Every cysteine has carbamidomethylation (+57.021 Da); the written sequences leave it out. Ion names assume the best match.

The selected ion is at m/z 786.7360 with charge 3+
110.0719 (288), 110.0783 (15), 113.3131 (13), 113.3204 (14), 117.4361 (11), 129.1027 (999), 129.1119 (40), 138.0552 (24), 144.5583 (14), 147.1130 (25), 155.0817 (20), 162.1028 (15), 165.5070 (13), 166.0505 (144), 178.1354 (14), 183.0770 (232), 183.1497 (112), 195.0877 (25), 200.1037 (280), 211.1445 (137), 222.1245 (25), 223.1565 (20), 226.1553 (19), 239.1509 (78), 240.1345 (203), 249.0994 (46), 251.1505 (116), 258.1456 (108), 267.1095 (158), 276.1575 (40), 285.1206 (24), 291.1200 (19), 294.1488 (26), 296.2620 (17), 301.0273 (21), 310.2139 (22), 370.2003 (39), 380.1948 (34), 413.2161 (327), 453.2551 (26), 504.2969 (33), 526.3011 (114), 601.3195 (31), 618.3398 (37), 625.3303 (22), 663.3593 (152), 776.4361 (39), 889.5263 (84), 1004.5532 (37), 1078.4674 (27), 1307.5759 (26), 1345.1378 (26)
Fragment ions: y1 +K 147.1130 | y2 +E 276.1575 | y3 +H 413.2161 | y4 +L 526.3011 | y5 +H 663.3593 | y6 +L 776.4361 | y7 +L 889.5263 | y8 +D 1004.5532 | b2 +AQ 200.1037 | y1-H2O 129.1027 | y2-H2O 258.1456 | b2-NH3 183.0770 | internal PLV 310.2139 | internal LHE 380.1948 | internal PLVGH 504.2969 | internal PLVGHN 618.3398 | immonium H 110.0719
Sequence: AQKPLVGHNMM(+15.99)MDLLHLHEK
Certainty: very low, 30%
Runners-up: AQKPLVGHNM(+15.99)MMDLLHLHEK, very low, 30%; AQKPLVGHNMMM(+15.99)DLLHLHEK, very low, 25%
Same sequence; the site is what is uncertain.
Protein: Poly(A)-specific ribonuclease PNLDC1 (PNLDC1, Q8NA58)
Location: 248-267
Organism: Homo sapiens

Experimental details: The origin of the sample is Homo sapiens. For digestion, trypsin was used. Fragmentation | HCD.